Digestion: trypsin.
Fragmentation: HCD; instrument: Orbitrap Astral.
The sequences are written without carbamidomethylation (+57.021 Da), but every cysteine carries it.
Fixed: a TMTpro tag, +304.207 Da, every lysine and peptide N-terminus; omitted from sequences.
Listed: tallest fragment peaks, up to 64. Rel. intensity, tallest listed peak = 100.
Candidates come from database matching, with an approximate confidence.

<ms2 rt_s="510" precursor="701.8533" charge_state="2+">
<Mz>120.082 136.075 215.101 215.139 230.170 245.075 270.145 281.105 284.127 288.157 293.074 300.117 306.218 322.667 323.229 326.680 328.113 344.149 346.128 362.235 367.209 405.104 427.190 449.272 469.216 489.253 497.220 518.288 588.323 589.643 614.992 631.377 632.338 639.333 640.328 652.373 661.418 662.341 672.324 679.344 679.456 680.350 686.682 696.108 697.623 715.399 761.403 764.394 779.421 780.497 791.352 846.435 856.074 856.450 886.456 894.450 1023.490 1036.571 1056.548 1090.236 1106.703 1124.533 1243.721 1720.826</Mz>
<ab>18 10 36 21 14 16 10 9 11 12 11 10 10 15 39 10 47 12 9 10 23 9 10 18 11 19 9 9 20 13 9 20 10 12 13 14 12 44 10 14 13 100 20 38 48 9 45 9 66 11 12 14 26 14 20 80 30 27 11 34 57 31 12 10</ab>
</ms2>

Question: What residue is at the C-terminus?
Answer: F (phenylalanine).

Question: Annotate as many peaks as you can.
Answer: [(120.082, "imm. F"), (362.235, "b1+"), (449.272, "b2+"), (518.288, "b3-H2O+"), (662.341, "b5-H2O+"), (680.350, "b5+"), (761.403, "b6-H2O+"), (779.421, "b6+"), (894.450, "b7+"), (1023.490, "b8+"), (1124.533, "b9+")]

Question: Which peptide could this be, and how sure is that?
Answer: GSSGSVDETLF 0.99

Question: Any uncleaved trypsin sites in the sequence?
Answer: Missed cleavages: none.

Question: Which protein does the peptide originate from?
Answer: Reticulon-4 (RTN4, Q9NQC3), residues 180 to 190.